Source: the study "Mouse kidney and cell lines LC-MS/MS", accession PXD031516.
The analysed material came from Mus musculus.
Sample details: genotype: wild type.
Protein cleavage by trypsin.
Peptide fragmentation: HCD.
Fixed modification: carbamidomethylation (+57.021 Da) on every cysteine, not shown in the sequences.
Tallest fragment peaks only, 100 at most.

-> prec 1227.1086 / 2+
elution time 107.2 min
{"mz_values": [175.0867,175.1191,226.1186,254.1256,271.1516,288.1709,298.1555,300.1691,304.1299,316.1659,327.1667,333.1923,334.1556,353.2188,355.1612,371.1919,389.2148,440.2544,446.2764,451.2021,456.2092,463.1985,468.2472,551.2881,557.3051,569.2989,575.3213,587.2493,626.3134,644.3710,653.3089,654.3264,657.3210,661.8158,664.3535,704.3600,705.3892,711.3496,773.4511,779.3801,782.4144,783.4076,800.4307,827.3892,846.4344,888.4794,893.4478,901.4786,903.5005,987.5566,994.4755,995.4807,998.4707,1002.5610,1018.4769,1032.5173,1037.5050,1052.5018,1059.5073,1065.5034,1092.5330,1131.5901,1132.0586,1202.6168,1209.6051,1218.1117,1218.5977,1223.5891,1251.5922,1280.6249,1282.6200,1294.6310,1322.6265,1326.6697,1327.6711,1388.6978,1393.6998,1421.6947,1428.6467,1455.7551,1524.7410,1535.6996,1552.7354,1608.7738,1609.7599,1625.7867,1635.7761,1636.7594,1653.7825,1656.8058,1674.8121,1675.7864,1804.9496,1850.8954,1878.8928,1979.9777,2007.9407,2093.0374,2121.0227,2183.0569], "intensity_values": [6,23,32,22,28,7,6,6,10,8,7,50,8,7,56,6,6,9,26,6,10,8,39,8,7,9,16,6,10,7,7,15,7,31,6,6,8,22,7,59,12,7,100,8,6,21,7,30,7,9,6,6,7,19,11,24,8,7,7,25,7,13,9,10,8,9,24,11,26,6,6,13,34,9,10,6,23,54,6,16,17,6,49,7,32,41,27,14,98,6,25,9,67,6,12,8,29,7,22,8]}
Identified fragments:
800.43 y6
1653.78 b16
779.38 b8
355.16 int(PQE)
1421.69 b14
333.19 y2
1552.74 b15
1625.79 a16
468.25 int(PQEL)
1322.63 b13
226.12 int(PQ)
661.82 b13(2+)
901.48 y7
2007.94 b19
271.15 b2
1635.78 b16-H2O
446.28 y3
1251.59 b12
1065.50 b11
1032.52 y8
1218.60 p-NH3(2+)
1393.70 a14
254.13 b2-NH3
2121.02 b20
711.35 b14(2+)
1524.74 a15
575.32 y4
654.33 int(PQELW)
1636.76 b16-NH3
1131.59 y9
1294.63 a13
782.41 y6-H2O
1878.89 b18
1223.59 a12
456.21 int(TPQE)
1202.62 y10
1218.11 p-H2O(2+)
316.17 y2-NH3
827.39 b16(2+)
2183.06 y20
1052.50 b20-NH3(2+)
653.31 b13-NH3(2+)
557.31 y4-H2O
2093.04 a20
327.17 int(TPQ)
783.41 y6-NH3
1388.70 y11
371.19 int(QEL)
1850.90 a18
995.48 b10 13C
664.35 b7
300.17 int(LW)
1535.70 b15-NH3
994.48 b10
Top candidate: NRPPGAADNTAWAVMTPQELWK, 0.99
Share of listed intensity explained: 71% | Bonds covered: 13 of 21 | Observed mass: 2452.203 Da | Residues the ladder does not order: N1-R2, P3-A7, N9-T10, P17-Q18, W21-K22